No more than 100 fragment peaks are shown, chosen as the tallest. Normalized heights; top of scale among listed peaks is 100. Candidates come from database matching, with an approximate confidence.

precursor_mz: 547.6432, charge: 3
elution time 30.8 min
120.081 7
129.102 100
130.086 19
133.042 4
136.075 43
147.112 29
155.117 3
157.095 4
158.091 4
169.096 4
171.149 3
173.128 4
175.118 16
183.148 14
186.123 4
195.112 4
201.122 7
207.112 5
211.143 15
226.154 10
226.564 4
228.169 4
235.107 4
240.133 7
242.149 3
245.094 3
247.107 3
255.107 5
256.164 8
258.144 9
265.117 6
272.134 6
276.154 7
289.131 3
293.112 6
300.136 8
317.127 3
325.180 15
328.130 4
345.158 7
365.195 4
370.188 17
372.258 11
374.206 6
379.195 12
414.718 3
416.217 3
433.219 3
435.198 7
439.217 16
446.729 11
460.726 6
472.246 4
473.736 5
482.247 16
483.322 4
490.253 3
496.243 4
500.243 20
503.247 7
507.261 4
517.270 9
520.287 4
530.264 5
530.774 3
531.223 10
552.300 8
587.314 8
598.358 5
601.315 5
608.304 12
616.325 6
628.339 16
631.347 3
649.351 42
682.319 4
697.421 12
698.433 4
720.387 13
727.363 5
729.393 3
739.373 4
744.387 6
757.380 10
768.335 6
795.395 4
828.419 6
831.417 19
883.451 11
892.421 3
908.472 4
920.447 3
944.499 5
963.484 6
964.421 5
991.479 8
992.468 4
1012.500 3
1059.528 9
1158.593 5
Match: VKGVVVDISQDEPKK [0.99]
Modified residues: none
Chemical formula: C72H125N19O24
Error: -4.1 ppm
Intensity explained: 29%
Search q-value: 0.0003
From protein: DNA-directed RNA polymerase subunit beta' (rpoC, H9UF08)
Protein positions: 1355-1369
Precursor neutral mass: 1639.908 Da
Interpreted peaks: 129.102 -> y1-H2O, 147.112 -> y1, 130.086 -> y1-NH3, 831.417 -> y7, 211.143 -> b2-NH3, 697.421 -> b7, 372.258 -> y3, 1059.528 -> y9, 616.325 -> y5, 744.387 -> y6, 530.264 -> y9^2, 944.499 -> y8, 1158.593 -> y10, 727.363 -> y6-NH3, 228.169 -> b2, 483.322 -> b5, 242.149 -> y4-H2O^2
Probable second peptide in the scan: DRVEKEYAPLYEK, 3+, precursor 547.28. Ions: 272.134 -> b2, 276.154 -> y2, 439.217 -> y3, 500.243 -> b4, 552.300 -> y4, 628.339 -> b5, 649.351 -> y5, 720.387 -> y6, 757.380 -> b6, 883.451 -> y7, 920.447 -> b7, 991.479 -> b8

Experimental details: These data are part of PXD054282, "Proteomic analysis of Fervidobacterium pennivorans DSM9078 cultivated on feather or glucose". Material from Fervidobacterium pennivorans DSM 9078 was analysed. Sample details: strain: DSM 9078; genome: CP003260. The peptides come from proteins digested with trypsin. Spectrometer: Orbitrap Exploris 480.